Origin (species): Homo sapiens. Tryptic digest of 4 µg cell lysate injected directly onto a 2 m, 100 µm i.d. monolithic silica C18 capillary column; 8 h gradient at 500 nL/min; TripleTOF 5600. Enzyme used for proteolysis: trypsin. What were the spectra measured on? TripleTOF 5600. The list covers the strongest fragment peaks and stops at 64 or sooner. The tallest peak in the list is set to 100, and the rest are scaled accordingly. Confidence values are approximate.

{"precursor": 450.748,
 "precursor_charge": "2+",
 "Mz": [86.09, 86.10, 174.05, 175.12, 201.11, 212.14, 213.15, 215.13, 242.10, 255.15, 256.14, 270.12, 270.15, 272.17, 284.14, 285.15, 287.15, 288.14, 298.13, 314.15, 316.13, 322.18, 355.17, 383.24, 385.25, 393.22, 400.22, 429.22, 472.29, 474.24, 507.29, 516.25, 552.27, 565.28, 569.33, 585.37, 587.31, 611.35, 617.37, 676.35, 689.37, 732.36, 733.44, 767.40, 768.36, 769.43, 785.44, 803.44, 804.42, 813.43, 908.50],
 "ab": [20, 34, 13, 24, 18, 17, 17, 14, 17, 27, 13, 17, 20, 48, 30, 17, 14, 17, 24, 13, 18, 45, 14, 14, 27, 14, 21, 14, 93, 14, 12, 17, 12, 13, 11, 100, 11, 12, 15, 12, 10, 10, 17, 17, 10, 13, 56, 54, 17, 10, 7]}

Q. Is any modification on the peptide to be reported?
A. Negative.

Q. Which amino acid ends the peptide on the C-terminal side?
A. Residue: arginine (R).

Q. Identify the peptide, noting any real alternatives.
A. SLMPSIPR (very strong, 98%)

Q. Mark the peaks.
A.
472.29	y4
272.17	y2
255.15	y2-NH3
385.25	y3
175.12	y1
86.09	imm. L/I
316.13	int MPS
516.25	b5
429.22	b4
314.15	b3-H2O
569.33	y5

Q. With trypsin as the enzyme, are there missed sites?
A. No site was missed.